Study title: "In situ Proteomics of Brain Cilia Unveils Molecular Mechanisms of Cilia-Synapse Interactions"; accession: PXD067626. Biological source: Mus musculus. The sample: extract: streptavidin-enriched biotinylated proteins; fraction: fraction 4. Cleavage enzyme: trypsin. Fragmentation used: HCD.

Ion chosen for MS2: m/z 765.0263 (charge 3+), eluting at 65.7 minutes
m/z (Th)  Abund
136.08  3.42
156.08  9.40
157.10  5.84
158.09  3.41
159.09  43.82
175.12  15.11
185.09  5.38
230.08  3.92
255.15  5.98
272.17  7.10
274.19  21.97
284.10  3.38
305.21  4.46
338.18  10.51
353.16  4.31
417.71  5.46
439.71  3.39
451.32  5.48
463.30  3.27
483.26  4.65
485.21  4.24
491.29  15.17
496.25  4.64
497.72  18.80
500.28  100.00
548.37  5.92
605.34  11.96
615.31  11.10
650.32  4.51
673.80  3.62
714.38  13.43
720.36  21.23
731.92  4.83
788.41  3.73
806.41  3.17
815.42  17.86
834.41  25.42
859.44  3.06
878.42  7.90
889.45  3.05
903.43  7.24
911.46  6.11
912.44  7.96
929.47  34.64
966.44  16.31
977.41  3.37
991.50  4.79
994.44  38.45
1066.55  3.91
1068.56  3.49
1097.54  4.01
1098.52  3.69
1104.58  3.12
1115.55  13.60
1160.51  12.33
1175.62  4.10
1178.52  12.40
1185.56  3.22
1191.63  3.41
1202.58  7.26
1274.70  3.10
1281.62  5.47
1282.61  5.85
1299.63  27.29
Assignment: [+304.2071]-WNDNC[+57.0215]PSWNTVDPEVR
Confidence in the match: confident, 99%
Modified residues: a TMTpro tag on the N-terminus and carbamidomethylation on C5; Chemical formula: C93[13C]7H146N26[15N]2O32S; Share of listed intensity explained: 79%; Cleavages seen: 14 of 15; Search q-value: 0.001; Measured neutral mass: 2292.057 Da; Order not shown by the fragments: P13-E14
What each peak is:
* 175.12 = y1
* 274.19 = y2
* 500.28 = y4
* 615.31 = y5
* 714.38 = y6
* 815.42 = y7
* 929.47 = y8
* 1115.55 = y9
* 1202.58 = y10
* 1299.63 = y11
* 650.32 = y11^2+
* 491.29 = b1
* 605.34 = b2
* 720.36 = b3
* 834.41 = b4
* 994.44 = b5
* 1178.52 = b7
* 158.09 = y1-NH3
* 483.26 = y4-NH3
* 911.46 = y8-H2O
* 912.44 = y8-NH3
* 1097.54 = y9-H2O
* 1098.52 = y9-NH3
* 1185.56 = y10-NH3
* 1281.62 = y11-H2O
* 1282.61 = y11-NH3
* 977.41 = b5-NH3
* 1160.51 = b7-H2O
* 463.30 = a1
* 806.41 = a4
* 966.44 = a5
* 157.10 = internal-PS-CO
* 185.09 = internal-PS
* 230.08 = internal-ND
* 485.21 = internal-PSWN
* 159.09 = Imm-W
* 305.21 = intact tag